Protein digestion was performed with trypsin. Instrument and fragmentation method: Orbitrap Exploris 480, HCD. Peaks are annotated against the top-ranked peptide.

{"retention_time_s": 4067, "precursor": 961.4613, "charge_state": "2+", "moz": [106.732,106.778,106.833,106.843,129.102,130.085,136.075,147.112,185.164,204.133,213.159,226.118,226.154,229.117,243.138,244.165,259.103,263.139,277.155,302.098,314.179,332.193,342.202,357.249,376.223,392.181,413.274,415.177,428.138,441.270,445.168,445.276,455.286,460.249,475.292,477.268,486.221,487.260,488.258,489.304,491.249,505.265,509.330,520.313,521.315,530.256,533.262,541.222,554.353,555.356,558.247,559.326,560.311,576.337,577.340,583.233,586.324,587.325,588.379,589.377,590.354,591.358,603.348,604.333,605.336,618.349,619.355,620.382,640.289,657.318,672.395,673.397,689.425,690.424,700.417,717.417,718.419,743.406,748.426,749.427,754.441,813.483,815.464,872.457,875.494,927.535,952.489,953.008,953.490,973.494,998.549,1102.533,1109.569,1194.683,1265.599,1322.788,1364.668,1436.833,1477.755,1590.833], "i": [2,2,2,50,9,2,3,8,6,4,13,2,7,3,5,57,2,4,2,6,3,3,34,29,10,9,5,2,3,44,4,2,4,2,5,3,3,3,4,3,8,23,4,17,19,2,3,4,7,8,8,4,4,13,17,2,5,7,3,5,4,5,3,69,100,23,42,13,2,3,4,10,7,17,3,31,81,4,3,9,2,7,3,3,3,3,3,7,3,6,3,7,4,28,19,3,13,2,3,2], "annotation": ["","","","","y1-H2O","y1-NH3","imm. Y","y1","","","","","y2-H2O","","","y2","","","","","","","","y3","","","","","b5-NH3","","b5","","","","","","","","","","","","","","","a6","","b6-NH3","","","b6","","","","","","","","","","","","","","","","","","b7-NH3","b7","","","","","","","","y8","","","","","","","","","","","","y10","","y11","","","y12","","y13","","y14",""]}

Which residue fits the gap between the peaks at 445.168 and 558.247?
The gap equals 113.079 and corresponds to leucine or isoleucine (L/I), which has a residue mass of 113.084.

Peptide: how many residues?
It has 19 residues.

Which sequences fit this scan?
DASGNIVYETEGSNAGLPK
ID confidence: secure, 99%
Other contenders: -
Probably co-isolated: GDEIANKPVANPLSALQGK/2 at m/z 961.52, with y2 204.13, b3 302.10, y3 332.19, y4 445.28, b5 486.22, y6 603.35, y8 813.48, y12 1194.68